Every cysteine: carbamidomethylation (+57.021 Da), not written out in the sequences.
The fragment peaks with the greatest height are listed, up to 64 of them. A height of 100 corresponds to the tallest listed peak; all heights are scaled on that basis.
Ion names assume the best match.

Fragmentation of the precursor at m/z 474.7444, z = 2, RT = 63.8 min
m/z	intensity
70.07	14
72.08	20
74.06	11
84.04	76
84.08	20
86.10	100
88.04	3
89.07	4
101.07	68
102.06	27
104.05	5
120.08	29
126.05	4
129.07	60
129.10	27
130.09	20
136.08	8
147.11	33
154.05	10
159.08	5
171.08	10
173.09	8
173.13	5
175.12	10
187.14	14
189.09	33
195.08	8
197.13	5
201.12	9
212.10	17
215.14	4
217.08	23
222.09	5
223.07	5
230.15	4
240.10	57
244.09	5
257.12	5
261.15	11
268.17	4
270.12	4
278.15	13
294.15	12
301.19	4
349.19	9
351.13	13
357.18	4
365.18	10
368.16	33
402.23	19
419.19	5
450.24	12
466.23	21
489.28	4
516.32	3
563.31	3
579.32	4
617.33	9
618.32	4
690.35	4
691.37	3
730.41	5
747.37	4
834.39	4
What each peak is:
* 147.11 = y1
* 278.15 = y2
* 349.19 = y3
* 450.24 = y4
* 563.31 = y5
* 257.12 = b2
* 129.10 = y1-H2O
* 130.09 = y1-NH3
* 240.10 = b2-NH3
* 368.16 = b3-H2O
* 101.07 = a1
* 466.23 = parent-NH3++
* 74.06 = imm. T
* 84.04 = imm. Q-NH3
* 84.08 = imm. K-NH3
* 86.10 = imm. L/I
* 104.05 = imm. M
Possible identities:
  QQQ[+0.9840]LTAMK (prob. 45%)
  QQ[+0.9840]QLTAMK (prob. 25%)
  Q[+0.9840]QQLTAMK (prob. 25%)
Positional isomers that this scan does not fully resolve.

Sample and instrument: Sample: Homo sapiens. The proteins underwent trypsin digestion. The peptide ions were fragmented by HCD.